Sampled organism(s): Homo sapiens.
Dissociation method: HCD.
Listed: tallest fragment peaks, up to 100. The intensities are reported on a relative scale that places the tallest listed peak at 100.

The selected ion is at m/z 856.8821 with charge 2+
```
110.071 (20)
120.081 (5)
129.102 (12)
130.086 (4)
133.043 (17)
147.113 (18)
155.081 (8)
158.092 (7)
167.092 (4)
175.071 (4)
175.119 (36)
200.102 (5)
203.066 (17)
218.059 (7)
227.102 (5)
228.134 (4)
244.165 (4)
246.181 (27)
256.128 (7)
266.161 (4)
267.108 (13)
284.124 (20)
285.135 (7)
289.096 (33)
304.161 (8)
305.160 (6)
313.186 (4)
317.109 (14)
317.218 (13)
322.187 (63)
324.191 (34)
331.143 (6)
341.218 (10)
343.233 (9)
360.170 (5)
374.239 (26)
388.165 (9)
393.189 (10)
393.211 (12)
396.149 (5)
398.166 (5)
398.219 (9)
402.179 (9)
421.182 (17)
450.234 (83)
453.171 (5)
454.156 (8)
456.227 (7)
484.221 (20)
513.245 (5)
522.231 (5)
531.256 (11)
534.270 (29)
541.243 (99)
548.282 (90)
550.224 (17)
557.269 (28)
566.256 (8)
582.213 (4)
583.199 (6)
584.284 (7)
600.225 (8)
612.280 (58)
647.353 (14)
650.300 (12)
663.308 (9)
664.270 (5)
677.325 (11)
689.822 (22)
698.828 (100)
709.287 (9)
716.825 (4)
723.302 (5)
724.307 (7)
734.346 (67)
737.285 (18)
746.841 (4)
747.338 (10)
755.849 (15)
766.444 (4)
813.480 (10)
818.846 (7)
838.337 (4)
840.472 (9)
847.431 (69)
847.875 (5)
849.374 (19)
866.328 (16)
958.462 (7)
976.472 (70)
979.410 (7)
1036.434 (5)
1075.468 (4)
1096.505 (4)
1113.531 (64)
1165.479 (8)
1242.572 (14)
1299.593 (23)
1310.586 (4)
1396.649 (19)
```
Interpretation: SDNPGEHELGEPEFR, probability 99%
Elemental formula: C72H105N21O28
Protein: Adipocyte enhancer-binding protein 1 (AEBP1, Q8IUX7)
Taxon: Homo sapiens
Explained peaks: imm H (110.071) | imm F (120.081) | int(PG) (155.081) | y1-NH3 (158.092) | a2 (175.071) | y1 (175.119) | b2 (203.066) | int(EP) (227.102) | int(EH) (267.108) | int(PGE) (284.124) | y2-NH3 (305.160) | b3 (317.109) | y2 (322.187) | b4-H2O (396.149) | int(NPGE) (398.166) | int(PGEH) (421.182) | b5-H2O (453.171) | b5-NH3 (454.156) | y4-NH3 (531.256) | y4 (548.282) | int(PGEHE) (550.224) | y9²⁺ (557.269) | b6-H2O (582.213) | b6-NH3 (583.199) | b6 (600.225) | y11²⁺ (650.300) | int(PGEHEL) (663.308) | y5 (677.325) | y12-H2O²⁺ (689.822) | y12²⁺ (698.828) | a7 (709.287) | y6 (734.346) | b7 (737.285) | y13-H2O²⁺ (746.841) | y13-NH3²⁺ (747.338) | y13²⁺ (755.849) | a8 (838.337) | y7 (847.431) | prec-H2O²⁺ (847.875) | b8 (866.328) | y8-H2O (958.462) | y8 (976.472) | b9 (979.410) | b10 (1036.434) | y9-NH3 (1096.505) | y9 (1113.531) | b11 (1165.479) | y10 (1242.572) | y11 (1299.593) | y12 (1396.649)